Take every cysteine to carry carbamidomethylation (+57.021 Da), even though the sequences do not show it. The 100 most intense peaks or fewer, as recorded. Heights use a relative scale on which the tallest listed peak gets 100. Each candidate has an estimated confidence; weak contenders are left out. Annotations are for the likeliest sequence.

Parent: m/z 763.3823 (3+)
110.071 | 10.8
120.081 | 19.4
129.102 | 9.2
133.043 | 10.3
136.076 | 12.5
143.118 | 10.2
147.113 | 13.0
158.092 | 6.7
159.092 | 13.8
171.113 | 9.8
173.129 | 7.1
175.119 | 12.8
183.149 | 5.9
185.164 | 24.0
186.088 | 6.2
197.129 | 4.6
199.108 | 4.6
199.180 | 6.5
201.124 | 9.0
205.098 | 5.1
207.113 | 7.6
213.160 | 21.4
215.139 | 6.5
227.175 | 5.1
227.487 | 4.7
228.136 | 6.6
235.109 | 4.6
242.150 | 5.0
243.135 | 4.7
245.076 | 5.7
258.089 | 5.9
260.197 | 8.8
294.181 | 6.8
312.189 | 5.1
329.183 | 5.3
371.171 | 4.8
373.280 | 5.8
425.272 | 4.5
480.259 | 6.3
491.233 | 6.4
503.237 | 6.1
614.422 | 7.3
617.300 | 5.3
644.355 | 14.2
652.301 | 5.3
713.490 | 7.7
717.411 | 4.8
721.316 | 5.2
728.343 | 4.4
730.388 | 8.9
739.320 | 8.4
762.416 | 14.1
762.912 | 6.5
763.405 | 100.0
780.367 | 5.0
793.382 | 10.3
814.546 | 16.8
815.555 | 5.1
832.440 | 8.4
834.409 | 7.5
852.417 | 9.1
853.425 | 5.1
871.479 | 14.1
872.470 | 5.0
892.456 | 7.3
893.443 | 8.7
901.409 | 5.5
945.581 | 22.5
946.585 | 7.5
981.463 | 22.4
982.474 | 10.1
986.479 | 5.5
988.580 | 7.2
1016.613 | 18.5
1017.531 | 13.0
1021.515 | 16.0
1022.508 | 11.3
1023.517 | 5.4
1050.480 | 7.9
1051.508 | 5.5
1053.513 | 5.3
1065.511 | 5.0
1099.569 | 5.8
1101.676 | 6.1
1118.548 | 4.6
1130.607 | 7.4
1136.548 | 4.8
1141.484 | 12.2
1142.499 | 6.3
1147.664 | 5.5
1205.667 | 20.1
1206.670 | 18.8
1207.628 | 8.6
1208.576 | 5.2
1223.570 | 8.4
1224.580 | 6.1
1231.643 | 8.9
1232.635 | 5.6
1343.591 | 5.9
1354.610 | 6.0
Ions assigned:
| m/z | ion |
|---|---|
| 147.113 | y(1) |
| 260.197 | y(2) |
| 373.280 | y(3) |
| 614.422 | y(5) |
| 713.490 | y(6) |
| 814.546 | y(7) |
| 945.581 | y(8) |
| 1016.613 | y(9) |
| 1147.664 | y(10) |
| 215.139 | b(2) |
| 480.259 | b(4) |
| 652.301 | b(6) |
| 852.417 | b(8) |
| 981.463 | b(9) |
| 491.233 | b(9)(2+) |
| 1141.484 | b(10) |
| 1343.591 | b(12) |
| 129.102 | y(1)-H2O |
| 197.129 | b(2)-H2O |
| 721.316 | b(7)-H2O |
| 834.409 | b(8)-H2O |
| 329.183 | int(TVQ) |
| 110.071 | immonium H |
| 133.043 | immonium C(cam) |
| 815.555 | y(7) 13C |
| 853.425 | b(8) 13C |
| 946.585 | y(8) 13C |
| 982.474 | b(9) 13C |
Top hit: TLHQGDSLECMAMTVQILLK
How sure: very strong, 99%
Modifications: only the fixed ones
Chemical formula: C97H166N26O31S3
Calculated monoisotopic mass: 2287.1374 Da
Backbone bonds with an ion: 14 of 19
Taxon: Bos taurus
Precursor neutral mass: 2287.125 Da
Order not shown by the fragments: T1-L2, H3-Q4, G5-D6, S7-L8, Q16-I17

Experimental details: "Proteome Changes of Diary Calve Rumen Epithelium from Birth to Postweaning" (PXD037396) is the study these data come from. Source species: Bos taurus. Sample conditions: strain: Holstein; material: rumen epithelium. enzyme=trypsin. Acquisition: HCD on Q Exactive HF.